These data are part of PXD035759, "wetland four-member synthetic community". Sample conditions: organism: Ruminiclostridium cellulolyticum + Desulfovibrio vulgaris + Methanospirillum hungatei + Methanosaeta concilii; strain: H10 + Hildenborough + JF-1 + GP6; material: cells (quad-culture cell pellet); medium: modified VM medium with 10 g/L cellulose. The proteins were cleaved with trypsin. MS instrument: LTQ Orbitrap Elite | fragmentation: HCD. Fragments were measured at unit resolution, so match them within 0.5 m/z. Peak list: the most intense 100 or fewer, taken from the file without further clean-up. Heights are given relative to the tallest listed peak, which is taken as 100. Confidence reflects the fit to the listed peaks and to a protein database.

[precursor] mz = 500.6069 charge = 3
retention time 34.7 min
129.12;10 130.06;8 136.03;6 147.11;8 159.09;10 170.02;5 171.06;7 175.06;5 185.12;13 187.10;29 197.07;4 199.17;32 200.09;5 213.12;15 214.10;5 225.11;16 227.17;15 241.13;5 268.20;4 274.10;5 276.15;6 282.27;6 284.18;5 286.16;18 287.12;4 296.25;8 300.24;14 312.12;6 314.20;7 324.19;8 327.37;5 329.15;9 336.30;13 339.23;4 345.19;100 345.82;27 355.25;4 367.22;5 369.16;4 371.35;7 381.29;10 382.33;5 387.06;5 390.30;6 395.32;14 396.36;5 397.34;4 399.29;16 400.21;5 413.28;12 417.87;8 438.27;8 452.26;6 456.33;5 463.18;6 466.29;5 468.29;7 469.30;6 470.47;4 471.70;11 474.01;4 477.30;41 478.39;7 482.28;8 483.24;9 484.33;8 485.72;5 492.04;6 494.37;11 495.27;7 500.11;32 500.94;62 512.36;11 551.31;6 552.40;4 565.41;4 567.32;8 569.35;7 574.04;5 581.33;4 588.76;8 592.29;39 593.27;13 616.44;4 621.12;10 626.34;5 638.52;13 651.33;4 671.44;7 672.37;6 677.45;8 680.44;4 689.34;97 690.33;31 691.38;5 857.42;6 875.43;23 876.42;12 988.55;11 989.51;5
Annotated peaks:
m/z 175.06: y1
m/z 199.17: a2
m/z 227.17: b2
m/z 276.15: y2
m/z 286.16: a3
m/z 296.25: b3-H2O
m/z 314.20: b3
m/z 345.19: y6^2
m/z 390.30: y3
m/z 395.32: b4-H2O
m/z 396.36: b4-H2O isotope
m/z 413.28: b4
m/z 438.27: y8^2
m/z 477.30: y4
m/z 478.39: y4 isotope
m/z 494.37: b5-H2O
m/z 512.36: b5
m/z 592.29: y5
m/z 593.27: y5 isotope
m/z 689.34: y6
m/z 690.33: y6 isotope
m/z 875.43: y8
m/z 876.42: y8 isotope
m/z 988.55: y9
m/z 989.51: y9 isotope
Likeliest peptide: LISVVLGEPDSNTR (very strong)
Formula: C64H110N18O23
Theoretical neutral mass: 1498.7991 Da
Precursor mass error: -0.2 ppm
Matched intensity: 46%
Cleavages seen: 11 of 13
Protein: serine-type D-Ala-D-Ala carboxypeptidase (Ccel_1749, B8I2V7)
Location: 270-283
Taxon: Ruminiclostridium cellulolyticum
Precursor neutral mass: 1498.799 Da